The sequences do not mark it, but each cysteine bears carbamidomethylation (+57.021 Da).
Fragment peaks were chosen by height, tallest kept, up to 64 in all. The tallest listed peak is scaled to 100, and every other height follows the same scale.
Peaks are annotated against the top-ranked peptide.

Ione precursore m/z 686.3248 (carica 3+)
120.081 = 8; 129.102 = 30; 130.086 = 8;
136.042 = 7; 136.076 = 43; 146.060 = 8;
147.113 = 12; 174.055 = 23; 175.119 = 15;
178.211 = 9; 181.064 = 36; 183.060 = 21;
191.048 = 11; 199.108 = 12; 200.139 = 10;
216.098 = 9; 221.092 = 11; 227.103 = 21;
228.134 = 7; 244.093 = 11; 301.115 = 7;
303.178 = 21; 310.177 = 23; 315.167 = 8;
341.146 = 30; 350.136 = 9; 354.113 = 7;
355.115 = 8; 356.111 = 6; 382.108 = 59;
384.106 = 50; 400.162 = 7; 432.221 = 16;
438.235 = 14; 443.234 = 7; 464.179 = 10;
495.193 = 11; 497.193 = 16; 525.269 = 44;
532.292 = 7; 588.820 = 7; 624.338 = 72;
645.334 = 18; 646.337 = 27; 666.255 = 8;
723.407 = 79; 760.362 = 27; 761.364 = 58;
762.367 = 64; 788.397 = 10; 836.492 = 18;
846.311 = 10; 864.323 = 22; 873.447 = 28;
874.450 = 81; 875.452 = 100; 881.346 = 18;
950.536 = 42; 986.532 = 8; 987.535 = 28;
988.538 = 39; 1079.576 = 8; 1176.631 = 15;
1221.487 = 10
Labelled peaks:
y(1)-H2O 129.102
y(1)-NH3 130.086
imm Y 136.076
y(1) 147.113
internal SGA 216.098
b(2) 221.092
internal GEN 301.115
y(2) 310.177
internal VSGA 315.167
internal NPE 341.146
b(3) 350.136
y(4) 438.235
b(4) 464.179
y(5) 525.269
y(11)++ 588.820
y(6) 624.338
b(5) 666.255
y(7) 723.407
y(14)-H2O++ 788.397
y(8) 836.492
b(7)-NH3 864.323
b(7) 881.346
y(9) 950.536
y(10) 1079.576
y(11) 1176.631
b(10) 1221.487
Proposed peptides:
#1 YGENW[+15.9949]TNPENIVVSGAYK (near certain, 99%)
Calculated mass: 2055.9538 Da
Share of listed intensity explained: 39%
Backbone bonds with an ion: 14 of 17

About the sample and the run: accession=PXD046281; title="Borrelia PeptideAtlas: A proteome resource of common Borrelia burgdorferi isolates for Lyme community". The sample analysed here came from Borreliella burgdorferi. The sample: run type: fraction series; strain: B31-5A4; extract: total proteome, high pH reversed-phase fractionation; fraction: fraction 3.